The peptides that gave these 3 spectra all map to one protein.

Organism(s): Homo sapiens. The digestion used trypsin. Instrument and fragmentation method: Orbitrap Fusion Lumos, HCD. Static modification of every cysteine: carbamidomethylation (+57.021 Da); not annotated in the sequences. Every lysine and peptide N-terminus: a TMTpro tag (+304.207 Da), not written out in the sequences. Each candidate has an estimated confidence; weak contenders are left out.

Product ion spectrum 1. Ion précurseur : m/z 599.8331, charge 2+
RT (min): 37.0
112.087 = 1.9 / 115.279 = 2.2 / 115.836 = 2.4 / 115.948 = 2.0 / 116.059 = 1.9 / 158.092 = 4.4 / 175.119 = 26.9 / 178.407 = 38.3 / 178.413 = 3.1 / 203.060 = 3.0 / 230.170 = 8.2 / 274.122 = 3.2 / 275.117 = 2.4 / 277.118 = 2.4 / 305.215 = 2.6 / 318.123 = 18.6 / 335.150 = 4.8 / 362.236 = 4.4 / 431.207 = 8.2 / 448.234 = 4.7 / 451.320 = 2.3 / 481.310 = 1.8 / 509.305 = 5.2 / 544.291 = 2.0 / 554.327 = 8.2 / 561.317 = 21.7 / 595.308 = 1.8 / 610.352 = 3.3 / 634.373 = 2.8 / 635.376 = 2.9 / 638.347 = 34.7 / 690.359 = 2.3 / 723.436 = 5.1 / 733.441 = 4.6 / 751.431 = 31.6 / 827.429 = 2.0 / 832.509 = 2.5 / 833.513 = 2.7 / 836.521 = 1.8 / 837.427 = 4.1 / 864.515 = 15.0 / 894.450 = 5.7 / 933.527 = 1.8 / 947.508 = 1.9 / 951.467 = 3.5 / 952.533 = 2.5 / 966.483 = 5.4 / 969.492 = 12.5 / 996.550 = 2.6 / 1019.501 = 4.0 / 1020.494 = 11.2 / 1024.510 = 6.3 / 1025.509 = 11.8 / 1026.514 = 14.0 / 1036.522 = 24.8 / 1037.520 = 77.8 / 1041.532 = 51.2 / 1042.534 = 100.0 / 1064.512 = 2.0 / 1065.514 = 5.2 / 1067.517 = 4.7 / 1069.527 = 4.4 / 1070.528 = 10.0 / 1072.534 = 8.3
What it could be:
1. GFEILCR [99%]
Fragment assignments:
m/z 638.347: b3
m/z 751.431: b4
m/z 175.119: y1
m/z 561.317: y4
m/z 318.123: y2-NH3
m/z 864.515: b5
m/z 431.207: y3-NH3
m/z 509.305: b2
m/z 723.436: a4
m/z 335.150: y2
m/z 448.234: y3
m/z 158.092: y1-NH3
m/z 362.236: b1
m/z 837.427: y6
m/z 610.352: a3
m/z 305.215: whole tag
m/z 690.359: y5
m/z 544.291: y4-NH3
m/z 112.087: imm. R-NH3
m/z 836.521: a5
m/z 481.310: a2

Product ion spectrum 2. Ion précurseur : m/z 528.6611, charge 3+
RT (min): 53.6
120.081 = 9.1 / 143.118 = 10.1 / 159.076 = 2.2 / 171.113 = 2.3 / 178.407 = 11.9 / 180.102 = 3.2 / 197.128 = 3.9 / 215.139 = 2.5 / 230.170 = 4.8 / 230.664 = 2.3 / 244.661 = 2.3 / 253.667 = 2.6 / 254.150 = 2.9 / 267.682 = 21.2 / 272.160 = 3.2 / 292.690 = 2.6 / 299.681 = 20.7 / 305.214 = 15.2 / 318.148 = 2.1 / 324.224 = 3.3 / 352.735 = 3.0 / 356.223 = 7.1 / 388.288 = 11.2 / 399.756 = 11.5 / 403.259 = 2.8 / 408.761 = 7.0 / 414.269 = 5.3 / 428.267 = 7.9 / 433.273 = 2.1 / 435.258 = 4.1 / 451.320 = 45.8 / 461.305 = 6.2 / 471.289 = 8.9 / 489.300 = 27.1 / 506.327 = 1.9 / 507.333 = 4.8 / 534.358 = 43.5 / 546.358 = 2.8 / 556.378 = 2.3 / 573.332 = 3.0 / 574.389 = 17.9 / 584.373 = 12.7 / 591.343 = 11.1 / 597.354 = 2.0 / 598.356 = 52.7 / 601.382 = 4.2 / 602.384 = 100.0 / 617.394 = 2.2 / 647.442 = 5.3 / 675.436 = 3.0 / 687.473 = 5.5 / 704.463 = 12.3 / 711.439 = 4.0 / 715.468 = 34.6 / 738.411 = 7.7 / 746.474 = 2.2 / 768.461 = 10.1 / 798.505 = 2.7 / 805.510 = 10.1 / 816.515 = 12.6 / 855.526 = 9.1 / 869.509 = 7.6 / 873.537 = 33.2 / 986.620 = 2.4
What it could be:
1. PSLITGIM[+15.9949]K [99%]
Fragment assignments:
m/z 602.384: b3
m/z 598.356: y2
m/z 451.320: y1
m/z 534.358: y2-CH4SO
m/z 715.468: b4
m/z 873.537: b6
m/z 489.300: b2
m/z 267.682: y2-CH4SO++
m/z 299.681: y2++
m/z 574.389: a3
m/z 305.214: whole tag
m/z 584.373: b3-H2O
m/z 816.515: b5
m/z 704.463: y4-CH4SO
m/z 805.510: y5-CH4SO
m/z 768.461: y4
m/z 143.118: int. GI-CO
m/z 855.526: b6-H2O
m/z 471.289: b2-H2O
m/z 869.509: y5
m/z 356.223: y3++
m/z 461.305: a2
m/z 687.473: a4
m/z 647.442: y3-CH4SO
m/z 435.258: y5++
m/z 711.439: y3
m/z 197.128: int. IT-H2O
m/z 324.224: y3-CH4SO++
m/z 272.160: int. ITG
m/z 254.150: int. ITG-H2O
m/z 403.259: y5-CH4SO++
m/z 798.505: b5-H2O
m/z 215.139: int. IT
m/z 986.620: b7
m/z 171.113: int. GI
m/z 159.076: int. TG
m/z 318.148: int. GIM[+15.9949]

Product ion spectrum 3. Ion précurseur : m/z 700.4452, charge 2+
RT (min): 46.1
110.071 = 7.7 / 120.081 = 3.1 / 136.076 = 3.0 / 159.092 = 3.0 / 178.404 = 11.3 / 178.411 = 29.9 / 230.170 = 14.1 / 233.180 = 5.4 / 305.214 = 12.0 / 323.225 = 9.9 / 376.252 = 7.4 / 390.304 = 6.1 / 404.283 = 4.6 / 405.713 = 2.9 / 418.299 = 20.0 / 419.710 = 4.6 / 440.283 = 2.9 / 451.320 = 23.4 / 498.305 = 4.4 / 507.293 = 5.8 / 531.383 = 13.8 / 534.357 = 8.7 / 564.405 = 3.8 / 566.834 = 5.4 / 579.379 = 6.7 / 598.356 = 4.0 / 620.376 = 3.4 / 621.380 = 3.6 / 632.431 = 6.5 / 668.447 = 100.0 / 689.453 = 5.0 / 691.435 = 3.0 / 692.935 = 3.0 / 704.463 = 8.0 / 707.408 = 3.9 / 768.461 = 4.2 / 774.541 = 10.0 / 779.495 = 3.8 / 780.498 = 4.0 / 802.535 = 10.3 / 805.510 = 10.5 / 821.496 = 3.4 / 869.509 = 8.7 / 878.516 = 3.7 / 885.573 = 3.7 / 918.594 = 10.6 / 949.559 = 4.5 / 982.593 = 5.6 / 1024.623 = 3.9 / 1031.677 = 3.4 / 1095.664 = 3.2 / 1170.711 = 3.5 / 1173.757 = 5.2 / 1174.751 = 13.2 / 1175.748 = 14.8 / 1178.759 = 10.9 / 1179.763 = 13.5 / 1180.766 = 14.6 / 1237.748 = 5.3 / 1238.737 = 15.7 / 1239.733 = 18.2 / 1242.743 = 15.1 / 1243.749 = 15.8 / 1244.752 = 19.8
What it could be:
1. LITGIM[+15.9949]K [99%]
Fragment assignments:
m/z 668.447: p-CH4SO++
m/z 451.320: y1
m/z 418.299: b1
m/z 531.383: b2
m/z 305.214: whole tag
m/z 918.594: y6-CH4SO
m/z 805.510: y5-CH4SO
m/z 802.535: b5
m/z 774.541: a5
m/z 534.357: y2-CH4SO
m/z 869.509: y5
m/z 704.463: y4-CH4SO
m/z 632.431: b3
m/z 390.304: a1
m/z 982.593: y6
m/z 689.453: b4
m/z 768.461: y4
m/z 598.356: y2
m/z 885.573: b6-CH4SO
m/z 691.435: p-H2O++

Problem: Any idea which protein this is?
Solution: Glutathione S-transferase kappa 1 (GSTK1, Q9Y2Q3).

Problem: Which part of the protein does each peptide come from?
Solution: GFEILCR (22-28), PSLITGIMK (41-49), LITGIMK (43-49).

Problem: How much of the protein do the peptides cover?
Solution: The protein has 226 residues and they cover 16 of them (7%).